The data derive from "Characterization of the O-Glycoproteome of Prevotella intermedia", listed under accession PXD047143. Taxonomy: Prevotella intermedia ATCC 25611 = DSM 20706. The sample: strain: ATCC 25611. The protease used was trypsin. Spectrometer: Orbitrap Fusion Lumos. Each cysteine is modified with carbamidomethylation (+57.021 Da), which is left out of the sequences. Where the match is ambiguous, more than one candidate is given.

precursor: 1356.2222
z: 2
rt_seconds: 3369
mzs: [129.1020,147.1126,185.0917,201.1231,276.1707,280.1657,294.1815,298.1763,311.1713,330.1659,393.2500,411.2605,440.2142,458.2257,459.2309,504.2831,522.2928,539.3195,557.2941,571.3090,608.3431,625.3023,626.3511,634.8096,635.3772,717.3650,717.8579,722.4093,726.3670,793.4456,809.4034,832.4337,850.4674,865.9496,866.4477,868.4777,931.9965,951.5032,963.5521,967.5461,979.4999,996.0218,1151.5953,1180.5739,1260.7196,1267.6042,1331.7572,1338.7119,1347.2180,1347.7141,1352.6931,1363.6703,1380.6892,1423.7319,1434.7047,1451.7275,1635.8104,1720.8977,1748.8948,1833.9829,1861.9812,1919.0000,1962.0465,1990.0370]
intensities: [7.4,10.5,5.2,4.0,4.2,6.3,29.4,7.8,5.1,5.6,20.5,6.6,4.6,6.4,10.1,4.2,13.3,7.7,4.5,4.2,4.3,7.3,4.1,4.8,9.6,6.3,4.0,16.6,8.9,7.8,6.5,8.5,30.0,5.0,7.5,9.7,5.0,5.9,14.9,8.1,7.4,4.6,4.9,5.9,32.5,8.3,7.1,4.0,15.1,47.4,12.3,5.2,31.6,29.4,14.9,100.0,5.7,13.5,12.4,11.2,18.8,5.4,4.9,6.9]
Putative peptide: QSSRPYLFSNSLAPSIIGASLEVFK
Certainty: firm
Mods: none | Mass error: -1.2 ppm | Matched intensity: 90% | Backbone bonds with an ion: 17 of 24 | Protein: 2-amino-3-ketobutyrate coenzyme A ligase (kbl, A0A2G9II59) | Protein positions: 263-287 | Species: Prevotella intermedia | Observed mass: 2710.430 Da | Stretches of unproven order: Q1-R4, P5-L7, S9-N10, P14-S15
Peak labels: y1-H2O 129.1020 | y1 147.1126 | PS internal 185.0917 | SL internal 201.1231 | y2-H2O 276.1707 | PSI-H2O internal 280.1657 | y2 294.1815 | PSI internal 298.1763 | SLE internal 330.1659 | y3 393.2500 | PSII internal 411.2605 | b4 459.2309 | y4-H2O 504.2831 | y4 522.2928 | PSIIGA internal 539.3195 | y5 635.3772 | b13-H2O²⁺ 717.3650 | b13-NH3²⁺ 717.8579 | y6 722.4093 | b13²⁺ 726.3670 | y7 793.4456 | b15-H2O²⁺ 809.4034 | b7 832.4337 | y8 850.4674 | b16-H2O²⁺ 865.9496 | b16-H2O²⁺ M+1 866.4477 | y18-NH3²⁺ 931.9965 | a8 951.5032 | y9 963.5521 | b8 979.4999 | b22-NH3²⁺ 1151.5953 | b10 1180.5739 | y12 1260.7196 | b11 1267.6042 | y13 1331.7572 | precursor-H2O²⁺ 1347.2180 | precursor-NH3²⁺ 1347.7141 | a12 1352.6931 | b12-NH3 1363.6703 | b12 1380.6892 | a13 1423.7319 | b13-NH3 1434.7047 | b13 1451.7275 | b15 1635.8104 | a16 1720.8977 | b16 1748.8948 | a17 1833.9829 | b17 1861.9812 | b18 1919.0000 | a19 1962.0465 | b19 1990.0370